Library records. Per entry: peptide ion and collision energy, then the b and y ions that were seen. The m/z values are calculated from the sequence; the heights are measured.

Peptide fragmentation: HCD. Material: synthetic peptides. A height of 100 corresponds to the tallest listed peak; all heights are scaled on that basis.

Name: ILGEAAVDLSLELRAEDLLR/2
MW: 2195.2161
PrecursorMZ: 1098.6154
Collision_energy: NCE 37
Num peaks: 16
175.119 64 y(1)
227.175 18 b(2)
284.197 11 b(3)
288.203 7 y(2)
401.287 77 y(3)
413.239 8 b(4)
516.314 12 y(4)
555.314 6 b(6)
657.872 7 y(11)++
714.414 100 y(12)++
716.394 14 y(6)
856.981 6 y(15)++
892.499 19 y(16)++
985.579 12 y(8)
1114.621 6 y(9)
1795.944 26 b(17)

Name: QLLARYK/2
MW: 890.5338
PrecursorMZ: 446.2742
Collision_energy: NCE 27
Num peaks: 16
147.113 7 y(1)
242.150 13 b(2)
269.161 3 y(4)++
291.690 2 b(5)++
310.176 5 y(2)
325.703 21 y(5)++
355.234 4 b(3)
373.221 39 b(6)++
382.245 5 y(6)++
426.271 1 b(4)
466.277 13 y(3)
537.314 52 y(4)
582.372 1 b(5)
650.398 100 y(5)
745.436 5 b(6)
763.482 12 y(6)

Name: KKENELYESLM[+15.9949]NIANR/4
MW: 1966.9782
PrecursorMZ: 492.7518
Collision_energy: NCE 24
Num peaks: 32
129.102 2 b(2)++
175.119 4 y(1)
180.603 1 y(3)++
237.145 2 y(4)++
289.162 9 y(2)
294.167 2 y(5)++
315.166 1 b(5)++
360.199 100 y(3)
367.684 8 y(6)++
371.708 4 b(6)++
374.521 1 b(9)+++
412.215 1 b(10)+++
424.226 1 y(7)++
453.240 3 b(7)++
461.227 16 b(11)+++
467.742 1 y(8)++
473.283 10 y(4)
499.241 5 b(12)+++
517.761 4 b(8)++
536.936 2 b(13)+++
561.277 24 b(9)++
587.326 32 y(5)
613.795 1 y(10)++
617.819 31 b(10)++
629.325 1 b(5)
691.337 20 b(11)++
734.361 5 y(6)
734.859 1 y(12)++
742.409 2 b(6)
748.359 35 b(12)++
905.473 1 b(7)
1121.547 1 b(9)